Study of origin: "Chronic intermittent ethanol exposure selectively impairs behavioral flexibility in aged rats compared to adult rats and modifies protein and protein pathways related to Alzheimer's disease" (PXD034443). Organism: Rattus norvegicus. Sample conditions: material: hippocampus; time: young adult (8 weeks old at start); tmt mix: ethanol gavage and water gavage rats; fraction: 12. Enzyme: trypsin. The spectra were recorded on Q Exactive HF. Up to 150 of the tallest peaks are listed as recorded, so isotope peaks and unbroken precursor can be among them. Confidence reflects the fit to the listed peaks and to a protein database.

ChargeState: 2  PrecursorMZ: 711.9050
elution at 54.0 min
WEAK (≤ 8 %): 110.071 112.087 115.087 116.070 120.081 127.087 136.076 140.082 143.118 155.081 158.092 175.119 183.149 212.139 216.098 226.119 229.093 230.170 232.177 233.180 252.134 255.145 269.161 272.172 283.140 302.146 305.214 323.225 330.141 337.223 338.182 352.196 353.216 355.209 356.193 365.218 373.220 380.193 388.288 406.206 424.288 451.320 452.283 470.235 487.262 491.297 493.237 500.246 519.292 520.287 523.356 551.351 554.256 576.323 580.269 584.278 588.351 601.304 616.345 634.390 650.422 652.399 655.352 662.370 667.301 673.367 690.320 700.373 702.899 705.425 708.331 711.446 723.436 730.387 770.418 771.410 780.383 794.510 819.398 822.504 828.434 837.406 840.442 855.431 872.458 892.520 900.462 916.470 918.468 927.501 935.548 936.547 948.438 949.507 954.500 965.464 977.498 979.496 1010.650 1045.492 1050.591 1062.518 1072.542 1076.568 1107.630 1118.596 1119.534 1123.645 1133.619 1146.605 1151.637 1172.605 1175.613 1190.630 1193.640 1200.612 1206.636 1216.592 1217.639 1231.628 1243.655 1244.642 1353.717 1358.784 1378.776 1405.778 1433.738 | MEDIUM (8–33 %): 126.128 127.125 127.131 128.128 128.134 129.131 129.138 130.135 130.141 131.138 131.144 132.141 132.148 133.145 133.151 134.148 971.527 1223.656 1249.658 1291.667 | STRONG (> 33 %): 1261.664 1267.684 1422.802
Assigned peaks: 175.119 (y1 +R); 272.172 (y2 +P); 373.220 (y3 +T); 487.262 (y4 +N); 601.304 (y5 +N); 700.373 (y6 +V); 771.410 (y7 +A); 872.458 (y8 +T); 971.527 (y9 +V); 452.283 (b1 +(+304.21)-F); 551.351 (b2 +V); 652.399 (b3 +T); 723.436 (b4 +A); 822.504 (b5 +V); 936.547 (b6 +N); 1050.591 (b7 +N); 1151.637 (b8 +T); 158.092 (y1-NH3); 255.145 (y2-NH3); 355.209 (y3-H2O); 356.193 (y3-NH3); 470.235 (y4-NH3); 584.278 (y5-NH3); 855.431 (y8-NH3); 954.500 (y9-NH3); 634.390 (b3-H2O); 705.425 (b4-H2O); 1133.619 (b8-H2O); 424.288 (a1); 523.356 (a2); 794.510 (a5); 1123.645 (a8); 702.899 (prec-H2O++); 1422.802 (prec); 112.087 (R-NH3 immonium); 120.081 (F immonium); 305.214 (whole tag); 126.128 (reporter ion); 127.125 (reporter ion); 127.131 (reporter ion); 128.128 (reporter ion); 128.134 (reporter ion); 129.131 (reporter ion); 129.138 (reporter ion); 130.135 (reporter ion); 130.141 (reporter ion); 131.138 (reporter ion); 131.144 (reporter ion); 132.141 (reporter ion); 132.148 (reporter ion); 133.145 (reporter ion); 133.151 (reporter ion); 134.148 (reporter ion)
Proposed peptides:
#1 (+304.21)-FVTAVNNTPR (very high)
Mods: a TMTpro tag on the N-terminus; Molecular formula: C57[13C]7H104N16[15N]2O18; Precursor mass error: +0.2 ppm; Share of listed intensity explained: 57%; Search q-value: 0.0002; Source protein: DENN domain-containing protein 5A (Dennd5a, G3V7Q0); Taxon: Rattus norvegicus; Order taken from the database: none